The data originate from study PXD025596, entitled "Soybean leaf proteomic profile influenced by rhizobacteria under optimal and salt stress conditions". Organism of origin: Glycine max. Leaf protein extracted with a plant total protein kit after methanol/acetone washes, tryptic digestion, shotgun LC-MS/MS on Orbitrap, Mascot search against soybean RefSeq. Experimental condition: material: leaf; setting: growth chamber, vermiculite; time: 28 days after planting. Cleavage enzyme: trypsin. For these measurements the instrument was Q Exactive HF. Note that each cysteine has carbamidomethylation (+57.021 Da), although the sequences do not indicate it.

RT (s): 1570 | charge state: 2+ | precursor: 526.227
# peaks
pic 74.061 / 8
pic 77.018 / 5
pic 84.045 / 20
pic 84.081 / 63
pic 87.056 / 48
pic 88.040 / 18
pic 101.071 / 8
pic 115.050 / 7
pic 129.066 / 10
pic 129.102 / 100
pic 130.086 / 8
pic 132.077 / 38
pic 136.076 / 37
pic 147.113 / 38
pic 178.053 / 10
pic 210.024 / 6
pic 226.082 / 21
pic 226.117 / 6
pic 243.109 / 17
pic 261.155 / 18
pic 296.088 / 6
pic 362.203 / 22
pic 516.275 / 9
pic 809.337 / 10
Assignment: NQSDNMTNK
Estimated confidence: almost certain, 99%
Formula: C39H66N14O18S
Share of listed intensity explained: 73%
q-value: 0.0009
Precursor neutral mass: 1050.439 Da
Order taken from the database: N1-Q2, S3-M6
Assigned peaks: 74.061 (T immonium), 84.045 (Q-NH3 immonium), 84.081 (K-NH3 immonium), 87.056 (a1), 88.040 (D immonium), 101.071 (Q immonium), 129.102 (y1-H2O), 130.086 (y1-NH3), 147.113 (y1), 226.082 (b2-NH3), 243.109 (b2), 261.155 (y2), 362.203 (y3)